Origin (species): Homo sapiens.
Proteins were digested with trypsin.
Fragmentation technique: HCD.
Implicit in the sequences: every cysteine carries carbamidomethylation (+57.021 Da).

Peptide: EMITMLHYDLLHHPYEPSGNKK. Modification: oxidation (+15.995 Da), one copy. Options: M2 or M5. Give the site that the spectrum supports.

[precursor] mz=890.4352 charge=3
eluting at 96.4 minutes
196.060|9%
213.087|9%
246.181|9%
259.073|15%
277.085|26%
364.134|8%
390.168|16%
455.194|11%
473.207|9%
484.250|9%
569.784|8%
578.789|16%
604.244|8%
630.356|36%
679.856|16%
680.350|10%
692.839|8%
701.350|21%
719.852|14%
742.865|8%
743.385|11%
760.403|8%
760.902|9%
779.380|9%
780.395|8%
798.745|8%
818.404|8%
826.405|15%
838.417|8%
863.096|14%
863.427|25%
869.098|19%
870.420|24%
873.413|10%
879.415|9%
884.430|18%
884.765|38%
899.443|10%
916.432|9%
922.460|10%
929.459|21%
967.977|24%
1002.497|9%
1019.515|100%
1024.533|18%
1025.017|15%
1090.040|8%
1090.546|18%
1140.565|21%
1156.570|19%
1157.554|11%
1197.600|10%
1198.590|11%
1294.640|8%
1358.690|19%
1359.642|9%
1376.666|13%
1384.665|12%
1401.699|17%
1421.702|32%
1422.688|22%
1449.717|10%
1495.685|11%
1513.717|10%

The site is M2, and the peptide is written EM[Oxidation]ITMLHYDLLHHPYEPSGNKK. A modification at M2 accounts for b_2 at 277.085, b_3 at 390.168 and y_19(2+) at 1140.565, whereas one at M5 does not.

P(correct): 0.99
Peak annotations: b_2-64 at 213.087; b_2-18 at 259.073; b_2 at 277.085; b_3 at 390.168; b_4-18 at 473.207; int(PSGNK) at 484.250; y_10-18(2+) at 569.784; y_10(2+) at 578.789; b_5-18 at 604.244; y_6 at 630.356; y_13(2+) at 760.403; y_13(2+)+i at 760.902; parent-64(3+) at 869.098; parent-18(3+) at 884.430; parent-18(3+)+i at 884.765; y_15(2+) at 899.443; y_8 at 922.460; y_16(2+) at 967.977; y_9 at 1019.515; y_18(2+) at 1090.040; y_18(2+)+i at 1090.546; y_19(2+) at 1140.565; y_10 at 1156.570; b_11 at 1376.666; b_12-64 at 1449.717; b_12 at 1513.717